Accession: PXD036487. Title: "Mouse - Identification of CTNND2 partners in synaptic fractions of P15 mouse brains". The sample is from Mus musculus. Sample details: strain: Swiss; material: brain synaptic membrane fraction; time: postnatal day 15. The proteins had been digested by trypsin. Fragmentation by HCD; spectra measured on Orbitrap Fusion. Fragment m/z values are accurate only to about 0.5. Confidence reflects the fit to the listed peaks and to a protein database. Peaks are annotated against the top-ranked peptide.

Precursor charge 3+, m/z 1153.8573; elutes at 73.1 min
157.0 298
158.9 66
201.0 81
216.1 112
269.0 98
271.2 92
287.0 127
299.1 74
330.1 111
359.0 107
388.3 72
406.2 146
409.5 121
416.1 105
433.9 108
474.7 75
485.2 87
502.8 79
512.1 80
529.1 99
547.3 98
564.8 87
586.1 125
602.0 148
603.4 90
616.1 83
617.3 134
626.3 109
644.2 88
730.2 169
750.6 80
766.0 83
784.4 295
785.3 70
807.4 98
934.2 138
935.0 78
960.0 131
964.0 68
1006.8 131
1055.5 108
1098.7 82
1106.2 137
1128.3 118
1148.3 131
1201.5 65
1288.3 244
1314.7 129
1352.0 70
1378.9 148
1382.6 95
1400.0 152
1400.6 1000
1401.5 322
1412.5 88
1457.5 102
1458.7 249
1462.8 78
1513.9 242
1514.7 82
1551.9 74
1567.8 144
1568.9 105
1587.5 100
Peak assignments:
602.0 y5
359.0 y6++ +D
409.5 y7++ +T
564.8 y9++ +FY
1567.8 y13
784.4 y13++
964.0 y16++ +END
1201.5 y21++
1352.0 y24++ +EGD
1400.0 y25++ +P
1457.5 y26++ +N
1513.9 y27++ +L
1587.5 y28++ +F
216.1 b3 +AGS
287.0 b4 +A
433.9 b5 +F
547.3 b6 +L
617.3 b13++
157.0 y1-H2O
269.0 b4-H2O
416.1 b5-H2O
529.1 b6-H2O
644.2 b7-NH3
730.2 a8
1128.3 y9 or b12-H2O
1568.9 y13 isotope
Match: AGSAFLNPEGDSSTEAENDPQLTFYTDPSRSR (highly likely, 90%)
Chemical formula: C146H219N41O57
Error: +0.1 ppm
Explained intensity: 40%
Bond coverage: 14 of 31
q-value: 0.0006
From protein: Astrotactin-1 (Astn1, Q61137)
Position in protein: 338-369
Taxon: Mus musculus
Order not fixed by the main ion series: A1-S3, E9-D11, T14-A16, E17-D19, P20-T23, F24-Y25, P28-R32